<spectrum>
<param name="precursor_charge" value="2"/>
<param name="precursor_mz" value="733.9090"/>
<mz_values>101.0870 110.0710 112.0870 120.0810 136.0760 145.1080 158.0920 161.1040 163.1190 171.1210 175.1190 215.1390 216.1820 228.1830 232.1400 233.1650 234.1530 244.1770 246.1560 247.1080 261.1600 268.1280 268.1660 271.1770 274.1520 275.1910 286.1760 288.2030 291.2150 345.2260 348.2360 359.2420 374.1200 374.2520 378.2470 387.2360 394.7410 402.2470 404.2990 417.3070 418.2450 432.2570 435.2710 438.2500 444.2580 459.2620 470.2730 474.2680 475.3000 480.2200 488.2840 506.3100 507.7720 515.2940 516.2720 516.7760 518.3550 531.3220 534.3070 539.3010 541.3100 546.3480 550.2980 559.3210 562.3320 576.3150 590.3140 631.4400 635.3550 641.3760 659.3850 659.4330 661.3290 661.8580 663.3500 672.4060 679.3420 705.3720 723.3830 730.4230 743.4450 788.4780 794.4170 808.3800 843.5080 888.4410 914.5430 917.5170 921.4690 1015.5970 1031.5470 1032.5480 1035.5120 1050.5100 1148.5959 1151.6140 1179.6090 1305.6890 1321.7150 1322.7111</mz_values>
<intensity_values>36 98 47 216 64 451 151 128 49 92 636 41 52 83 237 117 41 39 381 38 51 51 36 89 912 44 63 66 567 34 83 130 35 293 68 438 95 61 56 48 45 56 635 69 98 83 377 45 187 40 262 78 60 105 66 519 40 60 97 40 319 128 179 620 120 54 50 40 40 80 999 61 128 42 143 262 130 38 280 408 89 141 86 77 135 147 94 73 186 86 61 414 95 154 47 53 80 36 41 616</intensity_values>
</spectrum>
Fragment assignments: 112.0870 (Imm-R-NH3) | 120.0810 (Imm-F) | 145.1080 (cleaved tag) | 158.0920 (y(1)-NH3) | 175.1190 (y(1)) | 271.1770 (y(2)-NH3) | 288.2030 (y(2)) | 374.1200 (internal EED) | 394.7410 (b(4)²⁺) | 417.3070 (b(1)) | 418.2450 (y(3)-NH3) | 435.2710 (y(3)) | 459.2620 (b(5)²⁺) | 507.7720 (b(6)-H2O²⁺) | 516.7760 (b(6)²⁺) | 518.3550 (a(2)) | 546.3480 (b(2)) | 550.2980 (y(4)) | 590.3140 (b(7)²⁺) | 631.4400 (a(3)) | 659.4330 (b(3)) | 661.3290 (y(5)-H2O) | 679.3420 (y(5)) | 788.4780 (b(4)) | 808.3800 (y(6)) | 917.5170 (b(5)) | 921.4690 (y(7)) | 1032.5480 (b(6)) | 1050.5100 (y(8)) | 1151.6140 (a(7)) | 1179.6090 (b(7))
Possible identities:
1) [+144.1021]-K[+144.1021]ELEEDFIR (prob. 99%)
Modifications: an iTRAQ 4-plex tag on the N-terminus and an iTRAQ 4-plex tag on K1
Molecular formula: C60[13C]6H107N15[15N]2O20
Error: +1.0 ppm
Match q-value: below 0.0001
Source protein: Coactosin-like protein (Cotl1, Q9CQI6)
Measured neutral mass: 1465.803 Da

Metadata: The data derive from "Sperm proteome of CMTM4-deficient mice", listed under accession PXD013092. Organism: Mus musculus. Recorded for this sample: material: sperm; itraq mix: Cmtm4 knockout and wild type. Enzyme used for proteolysis: trypsin. Acquisition was done on Q Exactive.